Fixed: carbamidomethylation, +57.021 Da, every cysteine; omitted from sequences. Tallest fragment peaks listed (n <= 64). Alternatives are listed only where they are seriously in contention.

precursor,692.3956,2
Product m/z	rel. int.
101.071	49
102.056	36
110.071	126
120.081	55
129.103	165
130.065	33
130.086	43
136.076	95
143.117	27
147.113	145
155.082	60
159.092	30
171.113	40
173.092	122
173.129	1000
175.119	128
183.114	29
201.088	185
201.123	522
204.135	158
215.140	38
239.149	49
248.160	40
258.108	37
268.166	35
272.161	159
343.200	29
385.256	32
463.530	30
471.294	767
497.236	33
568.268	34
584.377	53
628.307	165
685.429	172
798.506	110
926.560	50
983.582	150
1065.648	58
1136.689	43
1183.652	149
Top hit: TVAEGGALTLPGIGK [99%]
Modified residues: none
Chemical formula: C61H106N16O20
Precursor mass error: -0.2 ppm
Bonds covered: 10 of 14
Source protein: Histone family protein DNA-binding protein (Pden_0405, A1AZ25)
Position in protein: 43-57
Species: Paracoccus denitrificans
Order taken from the database: T1-V2, G6-A7, P11-I13
Peak annotations:
y1 +K: 147.113
y2 +G: 204.135
y5 +PGI: 471.294
y6 +L: 584.377
y7 +T: 685.429
y8 +L: 798.506
y10 +GA: 926.560
y11 +G: 983.582
y13 +AE: 1183.652
b2 +TV: 201.123
b3 +A: 272.161
y1-H2O: 129.103
y1-NH3: 130.086
b2-H2O: 183.114
b6-H2O: 497.236
b7-H2O: 568.268
a2: 173.129
internal-VA-CO: 143.117
internal-PG: 155.082
internal-VA: 171.113
internal-AE-CO: 173.092
internal-AE: 201.088
internal-LT: 215.140
internal-AEG: 258.108
internal-LPG: 268.166
internal-GALT: 343.200
imm. E: 102.056

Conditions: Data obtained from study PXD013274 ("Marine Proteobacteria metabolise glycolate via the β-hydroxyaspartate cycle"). Origin (species): Paracoccus denitrificans PD1222. Recorded for this sample: strain: PD1222; material: cells; time: mid-exponential phase; extract: SDS lysate, tryptic peptides (SP3). Protease for the digest: trypsin. Tandem mass spectra were obtained on Q Exactive.